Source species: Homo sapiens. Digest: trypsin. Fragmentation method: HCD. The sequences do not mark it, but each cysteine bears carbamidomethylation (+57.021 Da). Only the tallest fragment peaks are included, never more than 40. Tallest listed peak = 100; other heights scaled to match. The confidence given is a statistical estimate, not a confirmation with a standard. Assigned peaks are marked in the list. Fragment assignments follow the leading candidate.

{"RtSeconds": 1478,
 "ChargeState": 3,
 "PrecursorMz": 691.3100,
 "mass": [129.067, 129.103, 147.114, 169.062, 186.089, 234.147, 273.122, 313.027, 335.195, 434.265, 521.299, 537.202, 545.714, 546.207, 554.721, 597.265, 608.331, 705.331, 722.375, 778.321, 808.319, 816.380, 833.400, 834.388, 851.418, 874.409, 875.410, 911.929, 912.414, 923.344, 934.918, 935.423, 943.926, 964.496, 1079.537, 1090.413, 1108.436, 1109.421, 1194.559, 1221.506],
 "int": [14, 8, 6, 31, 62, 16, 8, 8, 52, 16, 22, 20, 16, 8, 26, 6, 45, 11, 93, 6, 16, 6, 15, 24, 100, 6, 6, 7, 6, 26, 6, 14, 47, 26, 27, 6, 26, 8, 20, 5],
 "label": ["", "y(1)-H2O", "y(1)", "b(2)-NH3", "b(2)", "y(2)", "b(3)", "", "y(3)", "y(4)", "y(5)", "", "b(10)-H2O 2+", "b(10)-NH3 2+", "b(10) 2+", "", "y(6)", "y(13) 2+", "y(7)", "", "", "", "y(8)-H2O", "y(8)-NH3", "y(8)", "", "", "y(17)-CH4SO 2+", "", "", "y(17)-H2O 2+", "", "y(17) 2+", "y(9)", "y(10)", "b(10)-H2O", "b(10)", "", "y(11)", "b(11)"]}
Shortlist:
1) GQSDKM(+15.99)NTDDLENSSVTSK (fairly high)
Modified residues: oxidation on M6
Precursor mass error: +3.4 ppm
Intensity explained: 84%
Organism: Homo sapiens
Order not shown by the fragments: G1-Q2, D4-M6, N7-T8